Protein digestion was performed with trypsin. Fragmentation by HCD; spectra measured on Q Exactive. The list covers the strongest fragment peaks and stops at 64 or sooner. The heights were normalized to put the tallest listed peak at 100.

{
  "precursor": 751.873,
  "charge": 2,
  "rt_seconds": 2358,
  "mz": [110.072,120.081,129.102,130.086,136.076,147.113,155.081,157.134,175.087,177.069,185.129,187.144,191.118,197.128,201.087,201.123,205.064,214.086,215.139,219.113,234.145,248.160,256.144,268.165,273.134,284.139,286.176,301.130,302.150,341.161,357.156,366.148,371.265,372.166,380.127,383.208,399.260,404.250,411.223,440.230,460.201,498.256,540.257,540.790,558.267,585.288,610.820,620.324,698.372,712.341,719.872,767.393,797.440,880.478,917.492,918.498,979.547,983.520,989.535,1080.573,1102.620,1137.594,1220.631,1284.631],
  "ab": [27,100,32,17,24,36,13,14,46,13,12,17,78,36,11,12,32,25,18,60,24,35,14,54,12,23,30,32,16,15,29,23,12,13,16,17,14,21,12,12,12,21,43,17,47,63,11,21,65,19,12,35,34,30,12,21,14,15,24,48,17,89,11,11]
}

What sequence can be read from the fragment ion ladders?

The precursor's neutral mass is 1501.731 Da, given m/z 751.873 and charge 2+.

The y ions, taken from the C-terminus, build up from water plus a proton (19.018):
y1 147.113: +128.095 = K
y2 248.160: +101.047 = T
y3 411.223: +163.063 = Y
y4 498.256: +87.033 = S
y5 585.288: +87.032 = S
y6 698.372: +113.084 = L/I
y7 797.440: +99.068 = V
y8 983.520: +186.080 = W
y9 1080.573: +97.053 = P
y10 1137.594: +57.021 = G
y11 1284.631: +147.037 = M(+15.99)
Interval from the last y ion to the full peptide (MH+): 218.11 = a gap that fits A + F (order open)

From a start of one proton (1.007), the b ions read from the N-terminal end:
b2 219.113: +218.106 = a gap that fits A + F (order open)
b3 366.148: +147.035 = M(+15.99)

So far the sequence reads [gap 218.106]M[Oxidation]GPWVLSSYTK, with masses in place of the unread parts. I and L are not distinguished.

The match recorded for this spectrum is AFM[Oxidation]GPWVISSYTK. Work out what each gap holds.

218.106 = AF (calculated 218.106)
Total: 1501.728 Da calculated, 1501.731 Da from the precursor.

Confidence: 0.99
Ions assigned:
- 120.081: immonium F
- 1137.594: y10
- 191.118: a2
- 698.372: y6
- 585.288: y5
- 219.113: b2
- 1080.573: y9
- 147.113: y1
- 248.160: y2
- 797.440: y7
- 205.064: M[Oxidation]G internal
- 129.102: y1-H2O
- 136.076: immonium Y
- 284.139: PW internal
- 366.148: b3
- 498.256: y4
- 540.790: y9++
- 383.208: PWV internal
- 130.086: y1-NH3
- 302.150: b3-CH4SO
- 983.520: y8
- 341.161: GPW internal
- 256.144: PW-CO internal
- 155.081: GP internal
- 177.069: M[Oxidation]G-CO internal
- 440.230: GPWV internal
- 411.223: y3
- 719.872: p-CH4SO++
- 201.123: IS internal
- 1284.631: y11
- 1220.631: y11-CH4SO